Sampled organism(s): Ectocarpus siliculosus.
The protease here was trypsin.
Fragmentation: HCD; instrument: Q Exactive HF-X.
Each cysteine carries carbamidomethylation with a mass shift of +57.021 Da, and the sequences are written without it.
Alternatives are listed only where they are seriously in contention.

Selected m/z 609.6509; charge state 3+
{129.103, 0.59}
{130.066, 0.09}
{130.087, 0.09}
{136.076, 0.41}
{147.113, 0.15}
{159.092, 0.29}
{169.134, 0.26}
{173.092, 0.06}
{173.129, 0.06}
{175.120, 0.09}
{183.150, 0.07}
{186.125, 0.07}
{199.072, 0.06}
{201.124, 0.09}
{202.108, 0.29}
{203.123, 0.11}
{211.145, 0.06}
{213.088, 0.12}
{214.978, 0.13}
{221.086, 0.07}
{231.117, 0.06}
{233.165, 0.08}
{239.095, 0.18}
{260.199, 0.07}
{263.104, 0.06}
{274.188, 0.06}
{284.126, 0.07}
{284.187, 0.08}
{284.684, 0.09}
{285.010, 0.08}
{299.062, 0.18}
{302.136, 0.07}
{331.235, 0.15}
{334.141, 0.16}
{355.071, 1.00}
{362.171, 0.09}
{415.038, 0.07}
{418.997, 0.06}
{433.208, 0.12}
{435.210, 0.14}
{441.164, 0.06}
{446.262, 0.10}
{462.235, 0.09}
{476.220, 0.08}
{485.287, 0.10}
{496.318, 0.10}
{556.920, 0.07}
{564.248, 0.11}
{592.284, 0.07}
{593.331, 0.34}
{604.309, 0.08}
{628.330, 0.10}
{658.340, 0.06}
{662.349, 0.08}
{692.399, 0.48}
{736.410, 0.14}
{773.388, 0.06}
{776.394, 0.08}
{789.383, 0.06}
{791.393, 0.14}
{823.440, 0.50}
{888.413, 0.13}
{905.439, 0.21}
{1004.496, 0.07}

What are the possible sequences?
(+42.01)-STAKPTYNVMVFDAIK, 0.99

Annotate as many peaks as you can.
147.113 = y1, 260.199 = y2, 331.235 = y3, 446.262 = y4, 593.331 = y5, 692.399 = y6, 823.440 = y7, 302.136 = b3, 628.330 = b6, 791.393 = b7, 905.439 = b8, 129.103 = y1-H2O, 130.087 = y1-NH3, 213.088 = b2-H2O, 284.126 = b3-H2O, 773.388 = b7-H2O, 888.413 = b8-NH3, 334.141 = internal FDA, 362.171 = internal PTY, 433.208 = internal VFDA, 136.076 = Y immonium